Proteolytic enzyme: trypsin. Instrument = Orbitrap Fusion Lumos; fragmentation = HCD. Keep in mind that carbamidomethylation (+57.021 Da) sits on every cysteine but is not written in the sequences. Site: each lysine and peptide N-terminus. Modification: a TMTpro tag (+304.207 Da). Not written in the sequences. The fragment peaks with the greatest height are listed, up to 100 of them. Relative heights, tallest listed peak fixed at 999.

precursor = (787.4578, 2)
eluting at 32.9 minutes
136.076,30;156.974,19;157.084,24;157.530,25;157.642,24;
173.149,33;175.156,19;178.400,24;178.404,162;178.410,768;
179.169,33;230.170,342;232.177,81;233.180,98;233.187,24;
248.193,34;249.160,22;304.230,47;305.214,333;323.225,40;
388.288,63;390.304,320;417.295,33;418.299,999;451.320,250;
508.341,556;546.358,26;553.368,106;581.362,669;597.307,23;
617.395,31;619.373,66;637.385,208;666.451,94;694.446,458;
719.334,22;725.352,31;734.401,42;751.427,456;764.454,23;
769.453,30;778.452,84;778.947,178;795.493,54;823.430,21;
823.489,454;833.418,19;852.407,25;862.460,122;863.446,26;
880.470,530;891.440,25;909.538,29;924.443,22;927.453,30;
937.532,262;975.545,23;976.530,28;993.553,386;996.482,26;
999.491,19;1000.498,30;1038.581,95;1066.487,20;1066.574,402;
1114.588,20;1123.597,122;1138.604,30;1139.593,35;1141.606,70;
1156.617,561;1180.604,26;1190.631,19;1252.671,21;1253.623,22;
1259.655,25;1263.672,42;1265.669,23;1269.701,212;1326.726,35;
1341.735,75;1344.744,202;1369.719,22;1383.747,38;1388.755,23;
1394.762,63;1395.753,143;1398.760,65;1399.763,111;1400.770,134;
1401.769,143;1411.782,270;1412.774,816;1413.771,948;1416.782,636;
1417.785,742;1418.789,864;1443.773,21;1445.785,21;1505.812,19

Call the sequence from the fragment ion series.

The precursor is at m/z 787.4578, its charge is 2+, and its neutral mass is 1572.901 Da.

y series, C-terminal end first, starting from the mass of water plus a proton (19.018):
y1 451.320: +432.302 = K(+304.21)
y2 508.341: +57.021 = G
y3 637.385: +129.044 = E
y4 751.427: +114.042 = N
y5 880.470: +129.043 = E
y6 993.553: +113.083 = L/I
y7 1156.617: +163.064 = Y
Subtracting the last y ion from MH+: 417.29 = L/I with the terminal +304.21

Reading from the N-terminal end, the b series starts at a proton (1.007):
b1 418.299: +417.292 = L/I with the terminal +304.21
b2 581.362: +163.063 = Y
b3 694.446: +113.084 = L/I
b4 823.489: +129.043 = E
b5 937.532: +114.043 = N
b6 1066.574: +129.042 = E
b7 1123.597: +57.023 = G
From the end of the b ladder to the whole peptide (MH+, less water): 432.30 = K(+304.21)

Calculated mass 1572.901 Da; matched peptide LYIENEGK. Note that the steps do not separate L from I.

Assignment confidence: confident
Fragment matches: 136.08 = immonium Y; 305.21 = cleaved tag; 390.30 = a1; 418.30 = b1; 451.32 = y1; 508.34 = y2; 553.37 = a2; 581.36 = b2; 619.37 = y3-H2O; 637.39 = y3; 666.45 = a3; 694.45 = b3; 734.40 = y4-NH3; 751.43 = y4; 778.45 = precursor-H2O++; 778.95 = precursor-NH3++; 795.49 = a4; 823.49 = b4; 862.46 = y5-H2O; 863.45 = y5-NH3; 880.47 = y5; 909.54 = a5; 937.53 = b5; 975.55 = y6-H2O; 976.53 = y6-NH3; 993.55 = y6; 1038.58 = a6; 1066.57 = b6; 1123.60 = b7; 1138.60 = y7-H2O; 1139.59 = y7-NH3; 1156.62 = y7